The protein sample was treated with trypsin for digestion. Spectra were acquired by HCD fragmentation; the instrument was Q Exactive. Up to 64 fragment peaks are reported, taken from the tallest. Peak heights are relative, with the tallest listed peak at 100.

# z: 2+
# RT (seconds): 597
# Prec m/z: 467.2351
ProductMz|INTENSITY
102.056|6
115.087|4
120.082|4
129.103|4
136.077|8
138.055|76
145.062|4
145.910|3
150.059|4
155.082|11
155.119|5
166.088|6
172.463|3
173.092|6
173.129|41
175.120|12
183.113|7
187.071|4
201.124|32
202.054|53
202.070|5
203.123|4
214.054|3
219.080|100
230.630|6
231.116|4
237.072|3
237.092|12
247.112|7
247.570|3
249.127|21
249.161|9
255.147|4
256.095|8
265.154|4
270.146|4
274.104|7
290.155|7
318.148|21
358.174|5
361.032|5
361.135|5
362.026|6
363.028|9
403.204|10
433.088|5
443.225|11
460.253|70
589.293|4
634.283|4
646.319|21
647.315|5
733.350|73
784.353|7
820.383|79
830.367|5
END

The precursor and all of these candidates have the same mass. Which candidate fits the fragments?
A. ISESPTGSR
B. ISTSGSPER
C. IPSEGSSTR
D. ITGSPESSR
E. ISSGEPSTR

E: ISSGEPSTR.

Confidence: 99%
Peaks accounted for: 175.12 -> y1, 460.25 -> y4, 230.63 -> y4^2, 589.29 -> y5, 646.32 -> y6, 733.35 -> y7, 820.38 -> y8, 201.12 -> b2, 443.23 -> y4-17, 358.17 -> y7-18^2, 183.11 -> b2-18, 270.15 -> b3-18, 173.13 -> a2, 145.06 -> SG internal, 187.07 -> GE internal, 256.10 -> SGE-18 internal, 274.10 -> SGE internal, 361.14 -> SSGE internal, 102.06 -> imm. E